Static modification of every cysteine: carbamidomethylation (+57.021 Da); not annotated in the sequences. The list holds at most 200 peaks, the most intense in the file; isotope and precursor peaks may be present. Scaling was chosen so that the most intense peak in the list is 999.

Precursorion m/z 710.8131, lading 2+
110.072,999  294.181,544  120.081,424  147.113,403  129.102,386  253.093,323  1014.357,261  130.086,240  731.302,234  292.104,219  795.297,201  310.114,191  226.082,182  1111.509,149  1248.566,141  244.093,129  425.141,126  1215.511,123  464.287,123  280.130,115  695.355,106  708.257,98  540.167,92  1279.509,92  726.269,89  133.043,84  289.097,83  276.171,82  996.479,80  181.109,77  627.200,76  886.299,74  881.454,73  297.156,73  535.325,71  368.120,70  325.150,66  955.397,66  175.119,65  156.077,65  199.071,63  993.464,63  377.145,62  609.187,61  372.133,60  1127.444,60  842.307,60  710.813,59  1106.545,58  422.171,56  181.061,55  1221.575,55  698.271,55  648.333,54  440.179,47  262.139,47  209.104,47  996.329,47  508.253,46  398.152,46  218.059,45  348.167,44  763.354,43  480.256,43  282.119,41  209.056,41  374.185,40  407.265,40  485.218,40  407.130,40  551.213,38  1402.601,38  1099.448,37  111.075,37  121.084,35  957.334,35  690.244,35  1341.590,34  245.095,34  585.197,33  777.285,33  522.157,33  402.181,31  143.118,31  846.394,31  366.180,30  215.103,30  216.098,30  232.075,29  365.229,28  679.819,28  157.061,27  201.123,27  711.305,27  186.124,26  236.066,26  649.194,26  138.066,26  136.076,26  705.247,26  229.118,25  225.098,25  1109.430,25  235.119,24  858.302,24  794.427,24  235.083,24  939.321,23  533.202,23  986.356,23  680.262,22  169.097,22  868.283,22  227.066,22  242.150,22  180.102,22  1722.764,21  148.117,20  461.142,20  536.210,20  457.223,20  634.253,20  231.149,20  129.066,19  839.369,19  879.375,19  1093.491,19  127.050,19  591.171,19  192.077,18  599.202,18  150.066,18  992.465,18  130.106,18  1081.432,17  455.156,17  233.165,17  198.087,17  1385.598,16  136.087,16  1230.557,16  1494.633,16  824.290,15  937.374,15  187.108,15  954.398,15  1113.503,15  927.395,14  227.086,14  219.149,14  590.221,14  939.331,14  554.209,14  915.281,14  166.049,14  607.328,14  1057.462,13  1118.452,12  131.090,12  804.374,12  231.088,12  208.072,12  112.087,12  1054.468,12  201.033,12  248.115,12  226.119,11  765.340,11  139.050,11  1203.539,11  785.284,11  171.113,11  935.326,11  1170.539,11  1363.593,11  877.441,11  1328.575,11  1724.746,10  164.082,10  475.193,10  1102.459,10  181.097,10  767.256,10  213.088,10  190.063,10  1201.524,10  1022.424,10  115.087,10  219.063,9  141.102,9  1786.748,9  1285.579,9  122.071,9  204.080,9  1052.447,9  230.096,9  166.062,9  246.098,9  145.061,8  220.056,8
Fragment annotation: y1+ 147.113; y2+ 294.181; y3+ 407.265; y4+ 464.287; y5+ 535.325; y6+ 695.355; y7+ 794.427; y8+ 881.454; y9+ 996.479; y10+ 1111.509; y11+ 1248.566; y12+ 1363.593; b3+ 310.114; b4+ 425.141; b5+ 540.167; b6+ 627.200; b7+ 726.269; b8+ 886.299; b9+ 957.334; b10+ 1014.357; b11+ 1127.444; y1-H2O+ 129.102; y1-NH3+ 130.086; y2-H2O+ 276.171; y10-H2O+ 1093.491; y11-H2O+ 1230.557; b3-H2O+ 292.104; b4-H2O+ 407.130; b5-H2O+ 522.157; b6-H2O+ 609.187; b7-H2O+ 708.257; b8-H2O+ 868.283; b9-H2O+ 939.321; b11-H2O+ 1109.430; a2+ 145.061; a3+ 282.119; a6+ 599.202; a7+ 698.271; a8+ 858.302; a11+ 1099.448; p++ 710.813; AG internal 129.066; GI-CO internal 143.118; SV-H2O internal 169.097; GI internal 171.113; SV internal 187.108; CA-CO internal 204.080; DH-CO internal 225.098; CA internal 232.075; AGI internal 242.150; DH internal 253.093; CAG internal 289.097; DHD internal 368.120; CAGI internal 402.181; immonium H 110.072; immonium F 120.081; immonium C(cam) 133.043; immonium H M+1 111.075; immonium F M+1 121.084; y1-H2O+ M+1 130.106; y1-NH3+ M+1 131.090; y1+ M+1 148.117
Plausible peptides:
- GDHDDSVCAGIFK 99%
Modifications: only the fixed ones
Molecular formula: C59H89N17O22S
Bond coverage: 12 of 12
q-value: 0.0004
Measured neutral mass: 1419.612 Da

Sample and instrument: The study covers Spodoptera frugiperda and Trichoplusia ni. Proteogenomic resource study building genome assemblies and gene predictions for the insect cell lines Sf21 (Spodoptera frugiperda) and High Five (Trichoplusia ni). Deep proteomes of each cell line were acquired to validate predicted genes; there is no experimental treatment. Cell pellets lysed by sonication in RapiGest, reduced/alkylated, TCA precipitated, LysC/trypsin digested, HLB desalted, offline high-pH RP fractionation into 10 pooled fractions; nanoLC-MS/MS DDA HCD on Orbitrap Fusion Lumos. The sample: strain: Sf21; material: cells; extract: tryptic peptides, high pH reversed-phase prefractionated; method: MaxQuant Andromeda peak list, HCD FTMS. Cleavage enzyme: trypsin. These are deconvoluted peaks, so an ion of higher charge, the precursor included, can appear at its 1+ m/z.